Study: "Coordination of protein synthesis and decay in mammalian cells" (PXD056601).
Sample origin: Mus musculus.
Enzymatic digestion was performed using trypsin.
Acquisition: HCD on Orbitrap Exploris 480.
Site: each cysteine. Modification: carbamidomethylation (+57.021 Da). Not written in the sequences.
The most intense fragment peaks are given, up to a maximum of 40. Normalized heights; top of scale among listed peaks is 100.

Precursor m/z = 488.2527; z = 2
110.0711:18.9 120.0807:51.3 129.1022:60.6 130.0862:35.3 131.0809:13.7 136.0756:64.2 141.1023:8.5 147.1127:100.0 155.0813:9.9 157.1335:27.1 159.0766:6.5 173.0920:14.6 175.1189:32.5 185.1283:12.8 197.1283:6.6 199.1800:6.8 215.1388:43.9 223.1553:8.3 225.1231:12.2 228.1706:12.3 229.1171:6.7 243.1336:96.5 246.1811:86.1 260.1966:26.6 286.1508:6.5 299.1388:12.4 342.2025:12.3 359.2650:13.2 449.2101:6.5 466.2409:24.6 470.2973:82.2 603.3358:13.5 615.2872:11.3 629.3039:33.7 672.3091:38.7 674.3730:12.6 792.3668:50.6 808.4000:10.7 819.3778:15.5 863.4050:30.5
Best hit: KEEELEAK, 60%
Peak identities:
y1-H2O: 129.1022
y1-NH3: 130.0862
y1: 147.1127
b5: 629.3039